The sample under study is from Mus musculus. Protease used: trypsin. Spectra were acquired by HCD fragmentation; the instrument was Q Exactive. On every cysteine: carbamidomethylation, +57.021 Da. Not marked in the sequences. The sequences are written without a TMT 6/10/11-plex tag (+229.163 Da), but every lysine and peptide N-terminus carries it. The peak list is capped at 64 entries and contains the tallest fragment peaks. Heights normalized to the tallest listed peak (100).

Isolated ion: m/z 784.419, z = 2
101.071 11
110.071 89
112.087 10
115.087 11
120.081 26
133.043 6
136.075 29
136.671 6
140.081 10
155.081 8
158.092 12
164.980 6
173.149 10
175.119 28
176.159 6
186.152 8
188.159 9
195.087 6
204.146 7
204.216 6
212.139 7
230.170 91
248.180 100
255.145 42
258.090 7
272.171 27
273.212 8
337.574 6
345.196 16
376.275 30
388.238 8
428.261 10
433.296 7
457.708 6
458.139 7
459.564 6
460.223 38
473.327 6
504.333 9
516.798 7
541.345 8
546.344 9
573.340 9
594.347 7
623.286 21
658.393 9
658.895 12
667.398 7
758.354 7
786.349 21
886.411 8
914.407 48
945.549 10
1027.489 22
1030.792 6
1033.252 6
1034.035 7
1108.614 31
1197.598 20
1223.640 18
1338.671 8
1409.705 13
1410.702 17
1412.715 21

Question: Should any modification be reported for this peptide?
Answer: Nope.

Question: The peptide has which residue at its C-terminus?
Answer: R, arginine.

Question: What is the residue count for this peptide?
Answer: Its length is 11 residues.

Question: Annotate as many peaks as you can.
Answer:
* 175.119 = y1 +R
* 272.171 = y2 +P
* 428.261 = y4 +GV
* 541.345 = y5 +L
* 945.549 = y8 +YQI
* 1108.614 = y9 +Y
* 1223.640 = y10 +D
* 345.196 = b1 +D
* 460.223 = b2 +D
* 623.286 = b3 +Y
* 786.349 = b4 +Y
* 914.407 = b5 +Q
* 1027.489 = b6 +I
* 1197.598 = b8 +LG
* 158.092 = y1-NH3
* 255.145 = y2-NH3
* 758.354 = a4
* 886.411 = a5
* 101.071 = imm. Q
* 112.087 = imm. R-NH3
* 136.075 = imm. Y
* 230.170 = tag ion

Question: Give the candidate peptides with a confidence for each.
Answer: DDYYQILGVPR (0.99)

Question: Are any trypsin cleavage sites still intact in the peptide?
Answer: Missed cleavages: none.

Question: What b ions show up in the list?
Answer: b1, b2, b3, b4, b5, b6 and b8.

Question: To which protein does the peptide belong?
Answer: DnaJ homolog subfamily A member 3, mitochondrial (Dnaja3, Q99M87), residues 92 to 102.

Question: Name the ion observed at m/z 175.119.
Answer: Peak at m/z 175.119, assigned y1: the last residue (R), charge 1+.